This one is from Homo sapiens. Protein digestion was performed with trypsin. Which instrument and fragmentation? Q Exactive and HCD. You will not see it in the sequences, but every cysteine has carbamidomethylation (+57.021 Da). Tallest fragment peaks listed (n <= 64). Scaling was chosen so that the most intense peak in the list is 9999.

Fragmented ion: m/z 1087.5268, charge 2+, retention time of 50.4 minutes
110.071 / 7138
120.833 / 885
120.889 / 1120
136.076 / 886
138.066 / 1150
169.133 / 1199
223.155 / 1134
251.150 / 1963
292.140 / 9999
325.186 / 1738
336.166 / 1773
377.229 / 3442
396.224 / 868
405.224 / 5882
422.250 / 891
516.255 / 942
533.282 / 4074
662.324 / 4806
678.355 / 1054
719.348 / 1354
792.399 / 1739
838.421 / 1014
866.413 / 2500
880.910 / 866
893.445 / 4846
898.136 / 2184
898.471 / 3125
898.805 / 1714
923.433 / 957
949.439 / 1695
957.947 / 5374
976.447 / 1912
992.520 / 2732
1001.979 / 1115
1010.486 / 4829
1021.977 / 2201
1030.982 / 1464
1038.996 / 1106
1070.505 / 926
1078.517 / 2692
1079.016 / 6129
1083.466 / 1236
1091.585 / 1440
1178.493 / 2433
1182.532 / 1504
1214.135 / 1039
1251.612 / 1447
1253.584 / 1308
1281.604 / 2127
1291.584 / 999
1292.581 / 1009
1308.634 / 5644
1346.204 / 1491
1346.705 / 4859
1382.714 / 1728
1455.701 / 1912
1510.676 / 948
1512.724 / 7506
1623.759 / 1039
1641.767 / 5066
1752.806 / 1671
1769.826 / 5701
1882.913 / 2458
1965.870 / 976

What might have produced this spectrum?
PGHLQEGFGCVVTNRFDQL
ID confidence: 99%
Runners-up: n/a

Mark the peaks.
mz,ion
110.071,immonium H
223.155,internal-HL-CO
251.150,internal-HL
292.140,b3
377.229,a4
405.224,b4
516.255,b5-NH3
533.282,b5
662.324,b6
678.355,y5
719.348,b7
792.399,y6
838.421,a8
866.413,b8
893.445,y7
923.433,b9
949.439,b17-NH3++
957.947,b17++
992.520,y8
1001.979,y17-NH3++
1010.486,y17++
1021.977,b18++
1038.996,y18++
1078.517,parent-H2O++
1079.016,parent-NH3++
1083.466,b10
1091.585,y9
1182.532,b11
1251.612,y10
1281.604,b12
1308.634,y11
1455.701,y12
1512.724,y13
1623.759,y14-H2O
1641.767,y14
1752.806,y15-NH3
1769.826,y15
1882.913,y16

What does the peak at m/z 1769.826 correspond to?
The peak at m/z 1769.826 comes from y15, that is, the last 15 residues (QEGFGCVVTNRFDQL), charge 1+.

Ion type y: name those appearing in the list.
y5, y6, y7, y8, y9, y10, y11, y12, y13, y14, y15, y16, y17 and y18.

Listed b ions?
b3, b4, b5, b6, b7, b8, b9, b10, b11, b12, b17 and b18.

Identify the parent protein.
SERPINE1 mRNA-binding protein 1 (SERBP1, Q8NC51), residues 2 to 20.